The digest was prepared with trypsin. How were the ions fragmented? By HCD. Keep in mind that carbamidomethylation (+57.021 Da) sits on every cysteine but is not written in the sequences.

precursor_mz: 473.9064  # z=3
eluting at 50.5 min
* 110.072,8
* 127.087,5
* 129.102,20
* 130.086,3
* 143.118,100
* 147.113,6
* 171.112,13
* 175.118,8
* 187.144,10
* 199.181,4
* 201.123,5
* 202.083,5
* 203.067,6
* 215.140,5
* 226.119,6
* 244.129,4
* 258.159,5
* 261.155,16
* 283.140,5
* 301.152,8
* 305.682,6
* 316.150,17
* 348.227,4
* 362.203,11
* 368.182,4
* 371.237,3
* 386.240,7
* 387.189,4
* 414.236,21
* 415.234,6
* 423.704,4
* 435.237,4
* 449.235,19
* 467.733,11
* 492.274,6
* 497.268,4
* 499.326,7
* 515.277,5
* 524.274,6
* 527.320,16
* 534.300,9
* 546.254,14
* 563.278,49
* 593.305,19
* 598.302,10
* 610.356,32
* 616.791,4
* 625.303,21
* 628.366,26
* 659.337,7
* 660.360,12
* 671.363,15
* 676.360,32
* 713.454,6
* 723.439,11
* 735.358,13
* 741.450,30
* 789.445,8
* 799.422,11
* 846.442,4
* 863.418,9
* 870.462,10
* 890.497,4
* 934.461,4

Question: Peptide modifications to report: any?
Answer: Yes, it has oxidation on M11.

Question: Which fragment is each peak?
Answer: 110.07 is imm H | 143.12 is a(2) | 171.11 is b(2) | 175.12 is y(1) | 316.15 is int(ISD) | 368.18 is y(5)²⁺ | 371.24 is y(3)-CH4SO | 387.19 is int(SDLA) | 423.70 is y(6)-NH3²⁺ | 435.24 is y(3) | 467.73 is y(7)²⁺ | 492.27 is y(8)-CH4SO²⁺ | 524.27 is y(8)²⁺ | 534.30 is y(4)-CH4SO | 593.31 is y(10)-CH4SO²⁺ | 598.30 is y(4) | 616.79 is y(10)-NH3²⁺ | 625.30 is y(10)²⁺ | 671.36 is y(5)-CH4SO | 735.36 is y(5) | 799.42 is y(6)-CH4SO | 863.42 is y(6) | 870.46 is y(7)-CH4SO | 934.46 is y(7)

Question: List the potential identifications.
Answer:
- GISDLAQHYLM(+15.99)R (prob. 99%)
Likely co-fragmented peptide: KGDILTLLNSTNK/3 at m/z 472.94, with 147.11 is y(1) | 261.16 is y(2) | 301.15 is b(3) | 362.20 is y(3) | 414.24 is b(4) | 449.24 is y(4) | 527.32 is b(5) | 563.28 is y(5) | 628.37 is b(6) | 676.36 is y(6) | 741.45 is b(7) | 789.45 is y(7) | 890.50 is y(8)